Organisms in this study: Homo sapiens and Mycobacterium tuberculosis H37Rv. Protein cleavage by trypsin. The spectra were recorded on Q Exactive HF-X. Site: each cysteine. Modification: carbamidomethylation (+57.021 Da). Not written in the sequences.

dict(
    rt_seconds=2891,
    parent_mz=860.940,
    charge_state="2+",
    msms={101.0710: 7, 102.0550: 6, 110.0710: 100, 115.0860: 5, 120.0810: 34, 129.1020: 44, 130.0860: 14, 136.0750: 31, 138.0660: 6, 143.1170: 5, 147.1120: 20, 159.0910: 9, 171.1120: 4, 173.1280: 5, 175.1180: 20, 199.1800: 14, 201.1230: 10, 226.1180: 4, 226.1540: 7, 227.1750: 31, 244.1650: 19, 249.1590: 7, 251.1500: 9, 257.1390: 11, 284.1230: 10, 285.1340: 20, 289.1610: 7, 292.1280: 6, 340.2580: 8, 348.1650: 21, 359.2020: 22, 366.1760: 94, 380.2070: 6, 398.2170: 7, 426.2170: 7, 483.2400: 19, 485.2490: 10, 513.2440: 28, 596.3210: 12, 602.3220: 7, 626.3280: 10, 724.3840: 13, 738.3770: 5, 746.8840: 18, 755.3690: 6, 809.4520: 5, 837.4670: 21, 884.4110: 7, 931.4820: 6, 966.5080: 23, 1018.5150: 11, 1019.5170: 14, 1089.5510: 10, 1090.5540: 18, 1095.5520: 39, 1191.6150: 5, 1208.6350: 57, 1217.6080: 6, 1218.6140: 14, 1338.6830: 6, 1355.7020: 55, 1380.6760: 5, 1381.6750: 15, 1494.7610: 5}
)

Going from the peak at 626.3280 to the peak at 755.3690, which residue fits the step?
For a gap of 129.0410, the match is glutamate (E), with residue mass 129.0426.

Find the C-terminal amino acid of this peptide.
Arginine, i.e. R.

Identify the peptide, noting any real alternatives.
{"DLHFLEELQLGHNR": 0.99}

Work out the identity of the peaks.
Imm-H (110.0710); b3 (366.1760); y10 (1208.6350); y11 (1355.7020); y9 (1095.5520); Imm-F (120.0810); b4 (513.2440); y8 (966.5080); b3-H2O (348.1650); y7 (837.4670); y1 (175.1180); HF internal (285.1340); y4 (483.2400); y12++ (746.8840); y6 (724.3840); y5 (596.3210); HF-CO internal (257.1390); a2 (201.1230); b5 (626.3280); a4 (485.2490); LH internal (251.1500); LHF internal (398.2170); Imm-Q (101.0710); b7 (884.4110); y2 (289.1610); y3 (426.2170); b6 (755.3690); Imm-E (102.0550); y11-NH3 (1338.6830); LG-CO internal (143.1170); y10-NH3 (1191.6150); y12-NH3++ (738.3770); LG internal (171.1120)

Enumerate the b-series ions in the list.
b3, b4, b5, b6 and b7.

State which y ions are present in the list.
y1, y2, y3, y4, y5, y6, y7, y8, y9, y10, y11 and y12.

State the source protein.
Insulin-like growth factor-binding protein complex acid labile subunit (IGFALS, P35858, Homo sapiens), residues 312 to 325.